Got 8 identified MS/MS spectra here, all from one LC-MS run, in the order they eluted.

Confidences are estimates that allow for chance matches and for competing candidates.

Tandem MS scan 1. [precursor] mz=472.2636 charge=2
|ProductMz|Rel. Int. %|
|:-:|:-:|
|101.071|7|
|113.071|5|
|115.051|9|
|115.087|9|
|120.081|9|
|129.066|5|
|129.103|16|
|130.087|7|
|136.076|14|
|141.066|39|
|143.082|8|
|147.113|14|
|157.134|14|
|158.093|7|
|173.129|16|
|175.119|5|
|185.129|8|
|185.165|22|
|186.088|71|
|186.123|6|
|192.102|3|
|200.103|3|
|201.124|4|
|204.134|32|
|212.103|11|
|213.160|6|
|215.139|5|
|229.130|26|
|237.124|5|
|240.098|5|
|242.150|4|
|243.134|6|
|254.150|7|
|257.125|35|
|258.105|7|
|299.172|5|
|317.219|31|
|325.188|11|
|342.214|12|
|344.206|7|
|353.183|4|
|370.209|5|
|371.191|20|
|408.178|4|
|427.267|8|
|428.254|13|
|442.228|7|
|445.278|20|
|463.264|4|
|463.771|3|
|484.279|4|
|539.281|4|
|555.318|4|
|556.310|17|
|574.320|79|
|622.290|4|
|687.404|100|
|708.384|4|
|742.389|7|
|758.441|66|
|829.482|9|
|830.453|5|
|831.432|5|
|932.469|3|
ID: GGAALEQLGK
Match probability: 99%
Annotation: immonium Q 101.071; b(2) 115.051; int. AA-CO 115.087; int. GA 129.066; y(1)-H2O 129.103; y(1)-NH3 130.087; int. AA 143.082; y(1) 147.113; int. AL-CO 157.134; a(3) 158.093; int. AL 185.129; b(3) 186.088; y(2)-H2O 186.123; int. GAA 200.103; y(2) 204.134; int. LE-CO 215.139; a(4) 229.130; int. QL 242.150; int. LE 243.134; b(4) 257.125; int. QLG 299.172; y(3) 317.219; a(5) 342.214; y(6)^2 344.206; int. LEQ-H2O 353.183; b(5) 370.209; int. LEQ 371.191; y(4)-H2O 427.267; y(4)-NH3 428.254; int. ALEQ 442.228; y(4) 445.278; p-H2O^2 463.264; int. LEQL 484.279; y(5)-H2O 556.310; y(5) 574.320; y(6) 687.404; y(7) 758.441; y(8) 829.482

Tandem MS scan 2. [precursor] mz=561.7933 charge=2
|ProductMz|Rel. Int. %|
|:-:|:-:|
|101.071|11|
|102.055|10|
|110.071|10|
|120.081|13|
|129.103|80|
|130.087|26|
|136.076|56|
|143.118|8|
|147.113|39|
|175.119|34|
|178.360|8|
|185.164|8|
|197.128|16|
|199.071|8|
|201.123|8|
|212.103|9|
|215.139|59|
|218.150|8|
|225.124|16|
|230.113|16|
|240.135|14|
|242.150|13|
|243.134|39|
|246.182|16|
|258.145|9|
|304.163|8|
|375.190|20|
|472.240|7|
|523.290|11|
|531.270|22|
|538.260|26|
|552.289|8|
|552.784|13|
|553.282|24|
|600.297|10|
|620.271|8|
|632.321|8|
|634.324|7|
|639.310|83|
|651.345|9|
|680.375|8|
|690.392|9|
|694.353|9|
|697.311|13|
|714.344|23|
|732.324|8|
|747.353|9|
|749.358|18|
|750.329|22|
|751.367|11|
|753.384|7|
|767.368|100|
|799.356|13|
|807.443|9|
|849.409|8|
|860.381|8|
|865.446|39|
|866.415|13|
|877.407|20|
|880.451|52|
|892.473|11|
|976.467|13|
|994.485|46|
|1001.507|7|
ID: ELIQTYAER
Match probability: 99%
Annotation: immonium Q 101.071; a(1) 102.055; immonium Y 136.076; y(1) 175.119; int. QT-H2O 212.103; a(2) 215.139; b(2)-H2O 225.124; int. QT 230.113; int. IQ 242.150; b(2) 243.134; y(2) 304.163; y(4) 538.260; p-H2O^2 552.784; p-NH3^2 553.282; y(5) 639.310; y(6)-H2O 749.358; y(6) 767.368; y(7) 880.451

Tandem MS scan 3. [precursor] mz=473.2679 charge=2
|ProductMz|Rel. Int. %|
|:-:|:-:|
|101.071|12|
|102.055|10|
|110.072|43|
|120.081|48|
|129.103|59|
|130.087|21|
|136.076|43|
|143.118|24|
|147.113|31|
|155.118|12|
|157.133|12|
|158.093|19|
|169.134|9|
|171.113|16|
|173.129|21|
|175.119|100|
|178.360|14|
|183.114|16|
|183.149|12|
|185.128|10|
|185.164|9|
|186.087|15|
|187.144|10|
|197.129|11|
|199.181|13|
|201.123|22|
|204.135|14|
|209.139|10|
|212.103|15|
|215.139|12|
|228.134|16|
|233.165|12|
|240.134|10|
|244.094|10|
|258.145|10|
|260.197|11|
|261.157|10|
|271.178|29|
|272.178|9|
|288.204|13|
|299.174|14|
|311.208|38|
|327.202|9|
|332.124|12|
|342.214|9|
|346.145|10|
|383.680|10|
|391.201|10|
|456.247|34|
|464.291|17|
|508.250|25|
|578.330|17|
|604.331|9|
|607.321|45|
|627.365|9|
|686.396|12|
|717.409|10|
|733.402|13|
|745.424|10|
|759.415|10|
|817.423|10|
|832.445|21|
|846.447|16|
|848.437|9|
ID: IDIDAISAK
Match probability: 90%
Annotation: y(1)-H2O 129.103; y(1)-NH3 130.087; y(1) 147.113; a(2) 201.123; y(6) 604.331; y(7) 717.409; y(8) 832.445

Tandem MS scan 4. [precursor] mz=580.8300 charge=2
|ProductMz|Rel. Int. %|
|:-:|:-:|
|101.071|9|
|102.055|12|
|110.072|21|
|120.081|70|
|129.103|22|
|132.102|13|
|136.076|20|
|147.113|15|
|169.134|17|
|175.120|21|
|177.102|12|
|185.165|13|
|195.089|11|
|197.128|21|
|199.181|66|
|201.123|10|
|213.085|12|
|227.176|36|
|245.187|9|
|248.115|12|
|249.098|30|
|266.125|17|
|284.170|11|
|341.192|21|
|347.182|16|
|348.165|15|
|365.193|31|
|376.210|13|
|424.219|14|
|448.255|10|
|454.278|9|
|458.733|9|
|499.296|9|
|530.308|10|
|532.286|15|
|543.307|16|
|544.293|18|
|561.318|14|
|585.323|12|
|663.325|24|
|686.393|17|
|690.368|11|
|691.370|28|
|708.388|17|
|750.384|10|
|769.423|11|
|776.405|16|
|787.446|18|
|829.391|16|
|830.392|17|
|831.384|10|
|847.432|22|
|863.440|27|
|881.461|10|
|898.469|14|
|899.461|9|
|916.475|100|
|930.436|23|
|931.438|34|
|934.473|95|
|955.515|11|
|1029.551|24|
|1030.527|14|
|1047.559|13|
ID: ILASLMTQAGR
Match probability: 90%
Annotation: immonium Q 101.071; y(1) 175.120; a(2) 199.181; b(2) 227.176; y(9)-H2O^2 458.733; y(5) 532.286; y(6) 663.325; y(7) 776.405; y(8) 863.440; y(9)-H2O 916.475; y(9) 934.473; y(10)-H2O 1029.551; y(10)-NH3 1030.527; y(10) 1047.559
Likely also present: QHVPVFVTDEMIGHK, charge 3, m/z 579.63; its peaks: y(1) 147.113; b(2) 266.125; y(2) 284.170; y(3) 341.192; b(3) 365.193; y(4) 454.278; b(5) 561.318; b(6) 708.388; y(7) 829.391; y(8) 930.436

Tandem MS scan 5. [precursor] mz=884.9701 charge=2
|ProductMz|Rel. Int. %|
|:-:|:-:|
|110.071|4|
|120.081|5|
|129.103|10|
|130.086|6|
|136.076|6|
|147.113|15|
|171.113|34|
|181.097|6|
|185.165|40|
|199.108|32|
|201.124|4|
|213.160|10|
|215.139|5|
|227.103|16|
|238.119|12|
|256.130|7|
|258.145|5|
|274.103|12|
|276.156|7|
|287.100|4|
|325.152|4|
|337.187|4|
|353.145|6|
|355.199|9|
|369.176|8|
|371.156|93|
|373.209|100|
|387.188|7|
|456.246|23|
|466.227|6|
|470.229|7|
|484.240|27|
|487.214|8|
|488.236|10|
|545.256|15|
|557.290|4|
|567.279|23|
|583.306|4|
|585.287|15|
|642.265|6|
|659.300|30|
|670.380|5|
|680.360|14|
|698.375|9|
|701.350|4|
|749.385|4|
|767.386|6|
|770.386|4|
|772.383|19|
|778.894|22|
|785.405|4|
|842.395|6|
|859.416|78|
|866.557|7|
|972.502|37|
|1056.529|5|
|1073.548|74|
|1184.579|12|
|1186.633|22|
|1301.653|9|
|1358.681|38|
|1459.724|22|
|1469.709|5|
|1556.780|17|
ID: LVPTGDITISINGDPEK
Match probability: 99%
Annotation: y(1)-H2O 129.103; y(1)-NH3 130.086; y(1) 147.113; int. PT-CO 171.113; int. PT-H2O 181.097; a(2) 185.165; int. PT 199.108; int. IS 201.124; b(2) 213.160; int. IT 215.139; int. PE 227.103; int. PTG-H2O 238.119; int. PTG 256.130; y(2)-H2O 258.145; int. TGD 274.103; y(2) 276.156; int. NGD 287.100; y(3)-H2O 355.199; int. PTGD 371.156; y(3) 373.209; int. TGDI 387.188; y(4)-H2O 470.229; int. PTGDI 484.240; y(4) 488.236; y(5) 545.256; b(6) 583.306; int. PTGDIT 585.287; y(6) 659.300; y(15)-NH3^2 770.386; y(7) 772.383; y(15)^2 778.894; y(8)-NH3 842.395; y(8) 859.416; y(9) 972.502; y(10)-NH3 1056.529; y(10) 1073.548; y(11) 1186.633; y(12) 1301.653; y(13) 1358.681; y(14) 1459.724; y(15) 1556.780

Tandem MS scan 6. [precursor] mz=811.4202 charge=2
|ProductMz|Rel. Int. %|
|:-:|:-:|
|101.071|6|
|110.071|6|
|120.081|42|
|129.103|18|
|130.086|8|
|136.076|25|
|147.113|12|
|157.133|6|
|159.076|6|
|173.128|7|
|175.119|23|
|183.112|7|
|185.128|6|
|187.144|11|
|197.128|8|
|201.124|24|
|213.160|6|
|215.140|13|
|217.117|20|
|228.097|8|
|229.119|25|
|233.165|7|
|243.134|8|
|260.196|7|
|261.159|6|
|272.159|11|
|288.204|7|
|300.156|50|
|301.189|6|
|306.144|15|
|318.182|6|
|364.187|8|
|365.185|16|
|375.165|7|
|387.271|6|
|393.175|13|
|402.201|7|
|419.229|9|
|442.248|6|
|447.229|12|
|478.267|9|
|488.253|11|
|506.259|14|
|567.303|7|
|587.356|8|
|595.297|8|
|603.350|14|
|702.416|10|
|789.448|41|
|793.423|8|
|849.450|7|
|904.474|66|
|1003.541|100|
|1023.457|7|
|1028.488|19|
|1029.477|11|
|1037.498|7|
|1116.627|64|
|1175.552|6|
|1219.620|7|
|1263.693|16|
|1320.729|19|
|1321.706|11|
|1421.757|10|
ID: TGLMEQLDFPMVLK
Match probability: 90%
Annotation: immonium Q 101.071; immonium F 120.081; y(1)-H2O 129.103; y(1)-NH3 130.086; y(1) 147.113; b(2) 159.076; y(2) 260.196; b(3) 272.159; y(5) 587.356; y(7) 849.450
Likely also present: ISTGFIVDSVSEVLR, charge 2, m/z 811.44; its peaks: y(1) 175.119; b(2) 201.124; y(2) 288.204; y(3) 387.271; b(5) 506.259; y(6) 702.416; y(7) 789.448; y(8) 904.474; y(9) 1003.541; y(10) 1116.627; y(11) 1263.693; y(13) 1421.757

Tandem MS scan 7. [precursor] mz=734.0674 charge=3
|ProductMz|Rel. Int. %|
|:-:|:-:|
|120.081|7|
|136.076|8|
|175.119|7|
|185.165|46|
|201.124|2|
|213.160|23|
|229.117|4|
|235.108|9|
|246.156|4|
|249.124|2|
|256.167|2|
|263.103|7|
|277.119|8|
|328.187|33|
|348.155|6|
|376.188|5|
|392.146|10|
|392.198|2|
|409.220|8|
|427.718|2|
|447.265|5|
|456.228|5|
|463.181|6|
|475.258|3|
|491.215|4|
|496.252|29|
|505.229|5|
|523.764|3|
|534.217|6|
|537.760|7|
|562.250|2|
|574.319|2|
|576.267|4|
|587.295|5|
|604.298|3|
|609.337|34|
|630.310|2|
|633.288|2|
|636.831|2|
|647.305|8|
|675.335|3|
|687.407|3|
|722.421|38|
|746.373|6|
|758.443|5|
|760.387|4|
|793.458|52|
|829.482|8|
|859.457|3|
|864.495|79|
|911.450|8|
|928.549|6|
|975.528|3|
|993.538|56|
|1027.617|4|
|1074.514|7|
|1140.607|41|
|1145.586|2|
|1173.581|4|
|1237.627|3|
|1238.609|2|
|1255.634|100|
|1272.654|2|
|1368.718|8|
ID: RHFEVNAGYVVVAALNELAK
Match probability: 99%
Annotation: immonium F 120.081; immonium Y 136.076; y(2)-NH3 201.124; int. AAL 256.167; int. FEV 376.188; b(6)^2 392.198; b(7)^2 427.718; b(8)^2 456.228; b(9)^2 537.760; y(5) 574.319; b(10)^2 587.295; b(11)^2 636.831; y(6) 687.407; y(7) 758.443; y(8) 829.482; b(8) 911.450; y(9) 928.549; y(10) 1027.617; b(9) 1074.514; a(10) 1145.586; b(10) 1173.581; b(11)-NH3 1255.634; b(11) 1272.654
Likely also present: VLDFEAALLSYAR, charge 2, m/z 734.40; its peaks: y(1) 175.119; b(2) 213.160; y(2) 246.156; b(3) 328.187; y(3) 409.220; b(4) 475.258; y(4) 496.252; b(5) 604.298; y(5) 609.337; b(6) 675.335; y(6) 722.421; b(7) 746.373; y(7) 793.458; b(8) 859.457; y(8) 864.495; y(9) 993.538; y(10) 1140.607; y(12) 1368.718

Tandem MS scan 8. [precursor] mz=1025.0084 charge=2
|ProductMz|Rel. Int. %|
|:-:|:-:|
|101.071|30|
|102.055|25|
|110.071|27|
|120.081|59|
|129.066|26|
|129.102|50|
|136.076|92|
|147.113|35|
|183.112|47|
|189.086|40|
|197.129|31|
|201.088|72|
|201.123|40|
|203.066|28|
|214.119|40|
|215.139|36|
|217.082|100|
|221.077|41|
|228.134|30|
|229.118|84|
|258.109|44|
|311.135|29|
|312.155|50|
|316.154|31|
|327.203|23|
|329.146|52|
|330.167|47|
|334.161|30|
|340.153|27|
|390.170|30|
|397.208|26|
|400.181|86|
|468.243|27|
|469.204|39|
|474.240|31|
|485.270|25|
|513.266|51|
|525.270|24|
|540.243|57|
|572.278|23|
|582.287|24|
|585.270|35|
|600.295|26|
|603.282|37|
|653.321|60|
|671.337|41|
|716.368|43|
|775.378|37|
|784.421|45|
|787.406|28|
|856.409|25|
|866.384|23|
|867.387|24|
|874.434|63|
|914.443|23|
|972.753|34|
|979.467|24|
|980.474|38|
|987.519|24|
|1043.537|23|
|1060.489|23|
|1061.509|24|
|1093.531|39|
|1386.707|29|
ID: GAEAALSALEM[Oxidation]INVLSEIDS
Match probability: 99%
Annotation: a(2) 101.071; immonium E 102.055; b(2) 129.066; y(2)-H2O 203.066; y(2) 221.077; b(3) 258.109; b(4)-H2O 311.135; int. LSE-H2O 312.155; y(3)-H2O 316.154; int. INV 327.203; b(4) 329.146; int. LSE 330.167; y(3) 334.161; int. LEM[Oxidation] 390.170; b(5) 400.181; int. M[Oxidation]INV 474.240; a(6) 485.270; b(6) 513.266; b(7)-H2O 582.287; b(7) 600.295; b(8)-H2O 653.321; b(8) 671.337; b(9) 784.421; b(11) 1060.489

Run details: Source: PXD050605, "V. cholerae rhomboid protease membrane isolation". The sample material stems from Vibrio cholerae O1 biovar El Tor str. N16961. Membrane fractions of Vibrio cholerae wild type, a glpG deletion mutant and an rssP insertion mutant were compared by label-free proteomics. The aim was to find proteins that need the rhomboid proteases GlpG or RssP for membrane localization. The sample: strain: N16961; material: membrane fraction; fraction: gel band 10. The sample was digested using trypsin. The instrument was Orbitrap Fusion Lumos.